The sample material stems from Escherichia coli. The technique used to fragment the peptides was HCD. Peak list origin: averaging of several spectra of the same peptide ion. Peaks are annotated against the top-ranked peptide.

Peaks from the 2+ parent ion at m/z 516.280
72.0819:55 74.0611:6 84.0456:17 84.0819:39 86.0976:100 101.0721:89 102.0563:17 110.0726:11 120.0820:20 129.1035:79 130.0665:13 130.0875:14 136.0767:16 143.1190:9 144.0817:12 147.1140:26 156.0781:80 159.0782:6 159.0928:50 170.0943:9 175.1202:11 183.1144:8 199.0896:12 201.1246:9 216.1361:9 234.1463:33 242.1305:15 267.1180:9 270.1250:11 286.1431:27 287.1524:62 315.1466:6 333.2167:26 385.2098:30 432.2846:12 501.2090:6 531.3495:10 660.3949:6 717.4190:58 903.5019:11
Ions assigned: 101.0721 a(1); 129.1035 y(1)-H2O; 287.1524 a(2); 717.4190 y(7); 72.0819 Imm-V; 159.0928 Imm-W; 84.0819 Imm-K-NH3; 234.1463 y(2); 385.2098 int(GEVV); 286.1431 int(GEV); 147.1140 y(1); 333.2167 y(3); 102.0563 Imm-E; 84.0456 Imm-E-H2O; 130.0875 y(1)-NH3; 432.2846 y(4); 903.5019 y(8); 531.3495 y(5); 216.1361 y(2)-H2O; 501.2090 b(4); 660.3949 y(6); 315.1466 b(2)
Call: (+57.02)-AWGEVVVSK (0.99)
Modifications: carbamidomethylation on the N-terminus; Matched intensity: 66%; Stretches of unproven order: none